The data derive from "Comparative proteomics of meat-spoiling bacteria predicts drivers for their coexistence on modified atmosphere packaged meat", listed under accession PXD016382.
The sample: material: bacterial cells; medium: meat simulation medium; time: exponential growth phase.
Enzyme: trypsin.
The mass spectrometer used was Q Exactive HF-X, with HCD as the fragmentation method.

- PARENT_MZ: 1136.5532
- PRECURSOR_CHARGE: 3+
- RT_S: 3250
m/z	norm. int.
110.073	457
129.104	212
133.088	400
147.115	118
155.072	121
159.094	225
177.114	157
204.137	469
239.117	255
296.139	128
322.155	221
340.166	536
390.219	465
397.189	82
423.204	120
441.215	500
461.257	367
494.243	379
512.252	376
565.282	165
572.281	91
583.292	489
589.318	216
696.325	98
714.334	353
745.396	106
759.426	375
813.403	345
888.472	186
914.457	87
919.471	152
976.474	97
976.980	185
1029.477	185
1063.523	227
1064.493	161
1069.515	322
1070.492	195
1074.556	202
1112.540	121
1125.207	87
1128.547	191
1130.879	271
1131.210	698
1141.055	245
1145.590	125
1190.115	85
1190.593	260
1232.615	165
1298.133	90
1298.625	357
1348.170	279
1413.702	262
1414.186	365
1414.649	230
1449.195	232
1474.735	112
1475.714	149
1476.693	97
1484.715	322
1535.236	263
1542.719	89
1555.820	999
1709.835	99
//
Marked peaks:
y1 +K: 147.115
y2 +G: 204.137
y3 +W: 390.219
y4 +A: 461.257
y5 +Q: 589.318
y7 +GL: 759.426
y8 +E: 888.472
y9 +W: 1074.556
y10 +A: 1145.590
y11 +S: 1232.615
y13 +NQ: 1474.735
y17 2+: 976.474
y24 2+: 1298.133
b3 +TTH: 340.166
b4 +T: 441.215
b5 +A: 512.252
b6 +A: 583.292
b7 +M: 714.334
b8 +V: 813.403
b9 +T: 914.457
b10 +D: 1029.477
b11 +V: 1128.547
y1-H2O: 129.104
y28-NH3 2+: 1475.714
b3-H2O: 322.155
b4-H2O: 423.204
b5-H2O: 494.243
b6-H2O: 565.282
b7-H2O: 696.325
prec-NH3 3+: 1130.879
internal-TH: 239.117
immonium H: 110.073
immonium W: 159.094
y17 2+ isotope: 976.980
prec-NH3 3+ isotope: 1131.210
Likeliest peptide: TTHTAAMVTDVGGVDDKSFNQSAWEGLQAWGK, 99%
Monoisotopic mass: 3406.5888 Da
Precursor mass error: +14.4 ppm
Share of listed intensity explained: 59%
Bonds covered: 21 of 31
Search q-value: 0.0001
From protein: BMP family protein (RAK27_06530, A0AAW9JUP6)
Location: 40-71
Measured neutral mass: 3406.638 Da
Order not fixed by the main ion series: T1-H3, G12-D15, D16-F19, N20-Q21, G26-L27